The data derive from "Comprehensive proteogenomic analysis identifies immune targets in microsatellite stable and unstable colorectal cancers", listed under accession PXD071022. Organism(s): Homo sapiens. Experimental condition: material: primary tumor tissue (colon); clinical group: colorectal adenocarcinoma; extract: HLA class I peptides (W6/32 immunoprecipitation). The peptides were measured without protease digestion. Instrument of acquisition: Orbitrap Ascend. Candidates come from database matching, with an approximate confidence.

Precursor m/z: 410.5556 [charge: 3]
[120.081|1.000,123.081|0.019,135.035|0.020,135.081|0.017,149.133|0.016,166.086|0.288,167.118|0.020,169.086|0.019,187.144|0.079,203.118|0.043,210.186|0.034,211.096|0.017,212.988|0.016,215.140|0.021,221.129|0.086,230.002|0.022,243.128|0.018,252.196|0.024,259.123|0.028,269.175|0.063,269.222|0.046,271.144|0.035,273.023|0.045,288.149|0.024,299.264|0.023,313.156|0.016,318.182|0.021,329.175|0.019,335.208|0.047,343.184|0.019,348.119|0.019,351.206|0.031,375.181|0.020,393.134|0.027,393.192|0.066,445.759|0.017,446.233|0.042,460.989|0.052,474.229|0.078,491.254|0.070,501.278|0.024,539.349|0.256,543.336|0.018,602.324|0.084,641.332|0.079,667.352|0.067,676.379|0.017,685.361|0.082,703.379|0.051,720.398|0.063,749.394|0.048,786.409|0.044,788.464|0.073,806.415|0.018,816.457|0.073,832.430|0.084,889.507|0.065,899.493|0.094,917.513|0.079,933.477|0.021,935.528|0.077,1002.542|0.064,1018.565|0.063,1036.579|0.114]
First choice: RMWKTLTFF
Match confidence: firm, 99%
Theoretical neutral mass: 1228.6427 Da
Intensity explained: 51%
Backbone bonds with an ion: 7 of 8
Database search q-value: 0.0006
Protein: Cytochrome c oxidase subunit 6A1, mitochondrial (COX6A1, P12074)
Position in protein: 36-44
Precursor neutral mass: 1228.645 Da
Residues the ladder does not order: R1-M2
Annotated peaks: 120.081 (imm F), 166.086 (y1), 187.144 (int(TL-CO)), 215.140 (int(TL)), 288.149 (b2), 313.156 (y2), 343.184 (b5-H2O 2+), 446.233 (a3), 474.229 (b3), 602.324 (b4), 685.361 (b5-H2O), 703.379 (b5), 788.464 (a6), 816.457 (b6), 889.507 (a7), 899.493 (b7-H2O), 917.513 (b7)